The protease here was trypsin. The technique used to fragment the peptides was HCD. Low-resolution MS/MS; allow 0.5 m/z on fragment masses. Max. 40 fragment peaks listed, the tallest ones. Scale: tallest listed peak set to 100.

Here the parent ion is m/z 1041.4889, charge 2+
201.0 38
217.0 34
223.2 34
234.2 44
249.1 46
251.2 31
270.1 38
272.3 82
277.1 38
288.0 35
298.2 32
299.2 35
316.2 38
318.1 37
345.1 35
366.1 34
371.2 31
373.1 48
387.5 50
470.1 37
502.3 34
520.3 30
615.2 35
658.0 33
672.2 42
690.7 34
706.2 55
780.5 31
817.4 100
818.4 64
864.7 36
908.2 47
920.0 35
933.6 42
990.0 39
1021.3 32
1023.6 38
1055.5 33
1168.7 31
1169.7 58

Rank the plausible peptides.
VTDATDTPIM(ox)ADESVFTPR (prob. 0.99)

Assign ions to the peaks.
272.3,y2
706.2,y6
373.1,y3
201.0,b2
316.2,b3
288.0,a3
1021.3,y9
298.2,b3-18
1168.7,y10
520.3,y4